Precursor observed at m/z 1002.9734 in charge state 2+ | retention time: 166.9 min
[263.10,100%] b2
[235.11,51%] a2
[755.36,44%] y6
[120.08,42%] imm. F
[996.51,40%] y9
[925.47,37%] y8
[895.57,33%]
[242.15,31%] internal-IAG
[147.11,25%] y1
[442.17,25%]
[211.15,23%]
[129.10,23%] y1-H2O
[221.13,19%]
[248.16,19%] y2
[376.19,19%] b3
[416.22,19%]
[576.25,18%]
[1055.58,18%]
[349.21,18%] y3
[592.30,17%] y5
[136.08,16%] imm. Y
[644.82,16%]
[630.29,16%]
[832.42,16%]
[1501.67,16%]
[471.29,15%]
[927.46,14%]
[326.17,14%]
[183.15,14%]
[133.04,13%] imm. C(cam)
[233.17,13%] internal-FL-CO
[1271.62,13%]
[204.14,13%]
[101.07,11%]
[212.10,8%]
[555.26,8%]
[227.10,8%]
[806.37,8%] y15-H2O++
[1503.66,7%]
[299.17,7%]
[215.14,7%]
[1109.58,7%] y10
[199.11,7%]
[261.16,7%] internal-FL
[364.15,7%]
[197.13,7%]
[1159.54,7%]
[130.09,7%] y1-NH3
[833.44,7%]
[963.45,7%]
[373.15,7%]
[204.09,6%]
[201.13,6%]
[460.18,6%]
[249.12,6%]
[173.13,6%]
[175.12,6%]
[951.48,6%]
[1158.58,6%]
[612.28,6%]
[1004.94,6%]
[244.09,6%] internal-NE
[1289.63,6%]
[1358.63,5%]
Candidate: DFLQ[Deamidated]GSSC[Carbamidomethyl]IAGIYNETTK
Match probability: 0.98
Runners-up: none
Modifications: deamidation on Q4 and carbamidomethylation on C8
Monoisotopic mass: 2003.9146 Da
Precursor error: +8.8 ppm
Intensity explained: 53%
Order taken from the database: D1-F2, Q4-C8, G11-I12, N14-E15

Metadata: organism=Homo sapiens. Conditions of this sample: method: Q Exactive, LC-MS/MS. Protease: trypsin. Fragmentation technique: HCD.